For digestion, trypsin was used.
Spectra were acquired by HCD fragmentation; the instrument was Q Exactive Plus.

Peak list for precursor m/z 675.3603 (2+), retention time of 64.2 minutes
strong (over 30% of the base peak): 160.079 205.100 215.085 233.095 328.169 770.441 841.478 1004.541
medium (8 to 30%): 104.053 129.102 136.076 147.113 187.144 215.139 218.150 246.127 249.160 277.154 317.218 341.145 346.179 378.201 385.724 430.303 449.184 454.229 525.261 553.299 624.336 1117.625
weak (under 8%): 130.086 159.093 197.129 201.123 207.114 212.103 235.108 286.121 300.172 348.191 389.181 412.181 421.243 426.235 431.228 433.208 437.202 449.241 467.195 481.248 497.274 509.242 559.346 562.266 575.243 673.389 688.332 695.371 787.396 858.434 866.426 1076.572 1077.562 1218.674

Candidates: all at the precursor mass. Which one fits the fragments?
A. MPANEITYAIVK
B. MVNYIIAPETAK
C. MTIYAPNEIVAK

Which one? C, MTIYAPNEIVAK.

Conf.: 99%
Peak annotations:
770.441,y7
215.085,b2-18
1004.541,y9
841.478,y8
328.169,b3-18
233.095,b2
205.100,a2
341.145,internal PNE
104.053,imm M
454.229,internal PNEI
249.160,internal IY-28
136.076,imm Y
277.154,internal IY
1117.625,y10
187.144,internal TI-28
624.336,internal PNEIVA
346.179,b3
553.299,internal PNEIV
385.724,y7^2
317.218,y3
129.102,y1-18
430.303,y4
147.113,y1
378.201,internal TIY
218.150,y2
215.139,internal TI
235.108,internal YA
348.191,internal IYA
412.181,internal APNE
212.103,internal PN
481.248,a4
1218.674,y11
673.389,y6
449.241,internal TIYA
130.086,y1-17
197.129,internal TI-18
207.114,internal YA-28
559.346,y5
201.123,y2-17
421.243,y8^2
562.266,b5-18
509.242,b4